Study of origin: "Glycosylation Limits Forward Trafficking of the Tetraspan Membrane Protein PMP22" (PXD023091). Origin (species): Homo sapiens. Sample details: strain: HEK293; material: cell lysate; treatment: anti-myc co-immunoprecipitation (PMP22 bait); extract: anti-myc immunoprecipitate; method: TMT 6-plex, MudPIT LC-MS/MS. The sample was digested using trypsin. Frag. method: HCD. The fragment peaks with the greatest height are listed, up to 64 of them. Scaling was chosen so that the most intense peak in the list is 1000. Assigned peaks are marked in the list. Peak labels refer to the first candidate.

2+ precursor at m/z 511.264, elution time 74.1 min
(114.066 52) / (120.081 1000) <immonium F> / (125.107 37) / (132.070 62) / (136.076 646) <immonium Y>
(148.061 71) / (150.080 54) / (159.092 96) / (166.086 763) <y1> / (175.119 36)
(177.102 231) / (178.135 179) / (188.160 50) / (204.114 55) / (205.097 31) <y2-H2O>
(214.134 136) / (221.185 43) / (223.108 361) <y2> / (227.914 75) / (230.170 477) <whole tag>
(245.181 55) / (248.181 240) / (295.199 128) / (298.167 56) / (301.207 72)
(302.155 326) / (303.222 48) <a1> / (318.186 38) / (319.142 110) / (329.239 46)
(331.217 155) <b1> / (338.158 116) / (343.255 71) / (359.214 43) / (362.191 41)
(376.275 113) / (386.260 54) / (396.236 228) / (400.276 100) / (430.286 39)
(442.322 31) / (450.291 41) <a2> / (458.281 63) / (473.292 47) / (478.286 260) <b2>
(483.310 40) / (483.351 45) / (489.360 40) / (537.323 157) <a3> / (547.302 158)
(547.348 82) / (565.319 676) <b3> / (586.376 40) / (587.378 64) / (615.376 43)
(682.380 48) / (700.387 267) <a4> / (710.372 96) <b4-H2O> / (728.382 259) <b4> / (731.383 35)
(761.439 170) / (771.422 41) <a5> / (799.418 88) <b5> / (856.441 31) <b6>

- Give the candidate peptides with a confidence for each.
  (tmt)-TFSYAGF
Assignment confidence: 98%